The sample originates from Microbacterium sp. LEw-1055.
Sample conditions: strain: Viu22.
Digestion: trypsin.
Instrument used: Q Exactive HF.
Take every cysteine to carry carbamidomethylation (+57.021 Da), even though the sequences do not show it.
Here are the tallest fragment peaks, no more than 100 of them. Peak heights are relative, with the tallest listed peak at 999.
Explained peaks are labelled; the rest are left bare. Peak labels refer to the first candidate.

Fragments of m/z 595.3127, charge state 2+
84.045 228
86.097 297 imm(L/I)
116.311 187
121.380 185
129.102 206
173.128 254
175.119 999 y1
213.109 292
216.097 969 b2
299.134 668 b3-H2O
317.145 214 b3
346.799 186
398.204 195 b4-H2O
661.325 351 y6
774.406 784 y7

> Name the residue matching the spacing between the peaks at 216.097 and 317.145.
The difference is 101.048, which corresponds to threonine (T), residue mass 101.048.

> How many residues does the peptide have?
Peptide length = 11 residues.

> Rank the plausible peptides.
TNTVLSLGNDR
Assignment confidence: secure
Not ruled out: nothing close

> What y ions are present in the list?
y1, y6 and y7.

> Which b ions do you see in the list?
b2 and b3.

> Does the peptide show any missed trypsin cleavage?
Zero.